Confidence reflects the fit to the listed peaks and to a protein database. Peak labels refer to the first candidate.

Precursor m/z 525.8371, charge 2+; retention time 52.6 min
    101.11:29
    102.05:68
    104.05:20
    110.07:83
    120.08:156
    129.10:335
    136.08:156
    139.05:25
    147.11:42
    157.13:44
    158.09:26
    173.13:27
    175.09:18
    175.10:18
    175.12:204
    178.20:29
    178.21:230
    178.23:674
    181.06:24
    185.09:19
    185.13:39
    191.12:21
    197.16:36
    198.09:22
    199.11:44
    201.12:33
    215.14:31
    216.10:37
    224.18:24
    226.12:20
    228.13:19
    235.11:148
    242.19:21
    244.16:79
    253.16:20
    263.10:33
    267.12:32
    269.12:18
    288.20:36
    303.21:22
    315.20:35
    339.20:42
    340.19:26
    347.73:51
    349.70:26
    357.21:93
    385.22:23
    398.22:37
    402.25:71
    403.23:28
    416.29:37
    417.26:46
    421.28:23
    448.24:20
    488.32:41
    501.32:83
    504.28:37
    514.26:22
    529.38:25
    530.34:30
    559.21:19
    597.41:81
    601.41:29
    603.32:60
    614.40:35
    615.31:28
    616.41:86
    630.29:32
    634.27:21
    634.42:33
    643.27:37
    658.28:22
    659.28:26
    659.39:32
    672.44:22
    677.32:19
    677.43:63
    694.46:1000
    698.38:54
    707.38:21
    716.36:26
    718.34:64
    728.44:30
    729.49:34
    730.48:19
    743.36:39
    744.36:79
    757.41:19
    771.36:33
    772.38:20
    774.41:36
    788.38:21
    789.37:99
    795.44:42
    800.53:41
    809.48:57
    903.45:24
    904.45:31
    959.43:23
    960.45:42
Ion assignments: y1 (175.12); y5 (597.41); y6 (694.46); y6++ (347.73); y7 (809.48); b2 (242.19); b3 (357.21); y1-NH3 (158.09); y6-NH3 (677.43); b2-H2O (224.18); b3-H2O (339.20); b3-NH3 (340.19); a1 (101.11); int. PPLI (421.28)
Peptide call: KLDPPLIVR (prob. 0.95)
Chemical formula: C49H87N13O12
Monoisotopic mass: 1049.6597 Da
Precursor error: -0.1 ppm

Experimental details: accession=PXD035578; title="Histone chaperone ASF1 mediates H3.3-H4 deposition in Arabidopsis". Sample: Arabidopsis thaliana. Sample details: strain: Col-0; method: IP-MS, 140 min gradient, Orbitrap. Proteins were proteolysed with trypsin. The fragmentation method was HCD.